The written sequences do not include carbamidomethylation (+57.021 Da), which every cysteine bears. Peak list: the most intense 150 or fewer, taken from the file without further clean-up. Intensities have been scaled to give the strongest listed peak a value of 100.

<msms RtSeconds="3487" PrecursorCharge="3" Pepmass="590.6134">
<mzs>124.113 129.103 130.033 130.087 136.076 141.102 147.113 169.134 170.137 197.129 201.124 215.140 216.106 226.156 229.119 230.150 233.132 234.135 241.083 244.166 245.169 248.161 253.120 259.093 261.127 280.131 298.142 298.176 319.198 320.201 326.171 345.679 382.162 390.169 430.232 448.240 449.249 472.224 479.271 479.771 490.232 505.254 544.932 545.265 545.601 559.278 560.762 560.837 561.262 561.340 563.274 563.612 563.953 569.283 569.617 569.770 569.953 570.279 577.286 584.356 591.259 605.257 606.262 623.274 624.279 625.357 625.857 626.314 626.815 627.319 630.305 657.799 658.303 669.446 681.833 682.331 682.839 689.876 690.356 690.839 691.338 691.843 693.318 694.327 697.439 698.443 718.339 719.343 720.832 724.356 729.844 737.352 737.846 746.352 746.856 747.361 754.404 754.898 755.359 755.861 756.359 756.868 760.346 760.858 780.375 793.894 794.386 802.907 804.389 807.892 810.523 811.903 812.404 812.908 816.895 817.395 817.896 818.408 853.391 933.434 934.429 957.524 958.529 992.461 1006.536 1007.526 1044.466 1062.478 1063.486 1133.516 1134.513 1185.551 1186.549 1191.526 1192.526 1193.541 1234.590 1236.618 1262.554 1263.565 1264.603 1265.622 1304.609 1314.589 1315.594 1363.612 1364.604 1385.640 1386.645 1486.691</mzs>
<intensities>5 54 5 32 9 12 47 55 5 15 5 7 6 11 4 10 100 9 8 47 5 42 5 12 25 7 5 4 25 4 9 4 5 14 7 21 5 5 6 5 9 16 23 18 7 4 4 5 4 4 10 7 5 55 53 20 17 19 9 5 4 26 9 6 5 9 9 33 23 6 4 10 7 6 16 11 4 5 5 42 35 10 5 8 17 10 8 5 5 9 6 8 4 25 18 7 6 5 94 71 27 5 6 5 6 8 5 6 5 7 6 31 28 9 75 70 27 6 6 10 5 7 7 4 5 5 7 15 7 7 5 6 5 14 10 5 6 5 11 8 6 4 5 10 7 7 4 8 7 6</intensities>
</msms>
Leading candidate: M[Oxidation]LEEIEREFEEATK 0.99
PTMs: oxidation on M1
Molecular formula: C75H120N18O29S
Monoisotopic mass: 1768.8189 Da
Error: -0.3 ppm
Share of listed intensity explained: 54%
Bonds covered: 13 of 13
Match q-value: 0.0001
Fragment matches:
129.103: y1-H2O
130.087: y1-NH3
147.113: y1
197.129: b2-CH4SO
230.150: y2-H2O
233.132: a2
234.135: a2 isotope
241.083: internal EE-H2O
248.161: y2
259.093: internal EE
261.127: b2
319.198: y3
320.201: y3 isotope
326.171: b3-CH4SO
390.169: b3
430.232: y4-H2O
448.240: y4
505.254: y8++
559.278: y5-H2O
560.762: y9-H2O++
561.262: y9-NH3++
569.283: parent-CH4SO+++
569.617: parent-CH4SO+++ isotope
569.770: y9++
569.953: parent-CH4SO+++ 2nd isotope
577.286: y5
626.314: y10++
626.815: y10++ isotope
627.319: y10++ 2nd isotope
681.833: y11-H2O++
682.331: y11-H2O++ isotope
690.839: y11++
691.338: y11++ isotope
691.843: y11++ 2nd isotope
724.356: y6
746.352: y12-H2O++
746.856: y12-H2O++ isotope
747.361: y12-H2O++ 2nd isotope
755.359: y12++
755.861: y12++ isotope
756.359: y12++ 2nd isotope
802.907: y13-H2O++
811.903: y13++
812.404: y13++ isotope
812.908: y13++ 2nd isotope
853.391: y7
992.461: y8-NH3
1234.590: y10-NH3

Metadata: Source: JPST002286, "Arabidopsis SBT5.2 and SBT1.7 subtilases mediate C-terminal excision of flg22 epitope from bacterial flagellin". Sample conditions: organism: Arabidopsis thaliana; strain: Columbia; material: submerged culture medium; genotype: wild type; medium: B5 liquid medium with 1% sucrose; extract: Lys-C/trypsin digest. The digest was prepared with trypsin. The mass spectrometer used was Q Exactive, with HCD as the fragmentation method.